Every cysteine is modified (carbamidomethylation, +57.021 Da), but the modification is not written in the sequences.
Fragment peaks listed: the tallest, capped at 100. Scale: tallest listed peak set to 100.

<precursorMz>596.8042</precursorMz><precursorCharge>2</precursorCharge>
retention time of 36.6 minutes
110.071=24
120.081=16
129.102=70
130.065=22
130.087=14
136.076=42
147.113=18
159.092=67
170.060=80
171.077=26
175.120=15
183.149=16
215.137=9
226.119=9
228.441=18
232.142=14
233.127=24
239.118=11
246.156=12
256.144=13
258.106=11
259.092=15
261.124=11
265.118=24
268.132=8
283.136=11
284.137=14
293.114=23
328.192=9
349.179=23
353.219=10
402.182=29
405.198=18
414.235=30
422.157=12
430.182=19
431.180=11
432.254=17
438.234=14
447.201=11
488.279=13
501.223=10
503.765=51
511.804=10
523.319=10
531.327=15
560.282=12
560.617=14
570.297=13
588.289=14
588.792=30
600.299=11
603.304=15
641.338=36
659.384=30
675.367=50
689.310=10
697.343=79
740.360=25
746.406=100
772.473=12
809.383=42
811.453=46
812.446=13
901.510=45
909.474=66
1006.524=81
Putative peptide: WPYAGTAEAVK (confidence 0.98)
Mods: none | Theoretical neutral mass: 1191.5924 Da | Explained intensity: 36% | Observed mass: 1191.594 Da | Stretches of unproven order: G5-V10
Explained peaks: 147.11 y_1 | 675.37 y_7 | 746.41 y_8 | 909.47 y_9 | 1006.52 y_10 | 503.77 y_10^2 | 284.14 b_2 | 447.20 b_3 | 129.10 y_1-H2O | 130.09 y_1-NH3 | 256.14 a_2 | 588.29 p-NH3^2 | 136.08 imm. Y | 159.09 imm. W

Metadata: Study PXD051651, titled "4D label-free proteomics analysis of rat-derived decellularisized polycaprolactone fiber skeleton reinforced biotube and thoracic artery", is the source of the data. The sample analysed here came from Rattus norvegicus. Decellularized scaffolds trypsin-digested; peptides separated on EASY-nLC 1000 nano-UHPLC, NSI ionization, analysed label-free (4D) on Orbitrap Exploris 480. The sample: material: decellularized polycaprolactone fiber reinforced biotube. Proteolysis: trypsin. Fragmentation: HCD.